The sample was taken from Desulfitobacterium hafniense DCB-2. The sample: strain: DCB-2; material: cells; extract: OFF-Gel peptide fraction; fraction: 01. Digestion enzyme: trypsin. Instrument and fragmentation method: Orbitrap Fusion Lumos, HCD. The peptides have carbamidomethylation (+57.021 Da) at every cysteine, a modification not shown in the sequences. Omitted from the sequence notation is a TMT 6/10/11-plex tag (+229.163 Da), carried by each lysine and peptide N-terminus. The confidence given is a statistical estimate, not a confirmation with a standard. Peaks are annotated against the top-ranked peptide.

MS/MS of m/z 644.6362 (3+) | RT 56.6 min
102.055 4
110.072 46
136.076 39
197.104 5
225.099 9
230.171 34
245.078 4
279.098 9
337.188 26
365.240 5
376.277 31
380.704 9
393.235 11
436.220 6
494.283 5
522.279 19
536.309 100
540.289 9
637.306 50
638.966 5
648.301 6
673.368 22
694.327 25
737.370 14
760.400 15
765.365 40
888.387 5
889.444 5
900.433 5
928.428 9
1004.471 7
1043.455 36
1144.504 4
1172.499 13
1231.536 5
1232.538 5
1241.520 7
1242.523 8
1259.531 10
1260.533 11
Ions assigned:
376.28,y1
536.31,y2
673.37,y3
337.19,y3++
760.40,y4
380.70,y4++
889.44,y5
1004.47,y6
648.30,y9++
393.24,b1
522.28,b2
637.31,b3
694.33,b4
765.37,b5
928.43,b6
1043.46,b7
1172.50,b8
1259.53,b9
436.22,y5-H2O++
1241.52,b9-H2O
365.24,a1
494.28,a2
737.37,a5
900.43,a6
1144.50,a8
1231.54,a9
638.97,p-NH3+++
197.10,int SH-CO
225.10,int SH
245.08,int EN(+0.98)
279.10,int YD
102.06,imm. E
110.07,imm. H
136.08,imm. Y
230.17,intact tag
1232.54,a9 M+1
1242.52,b9-H2O M+1
1260.53,b9 M+1
Match: YEN(+0.98)GAYDESHCK
Conf.: almost certain, 99%
Modifications: deamidation on N3; Precursor error: +4.9 ppm; Intensity explained: 98%; Bond coverage: 11 of 11; Taxon: Desulfitobacterium hafniense; Neutral mass: 1930.887 Da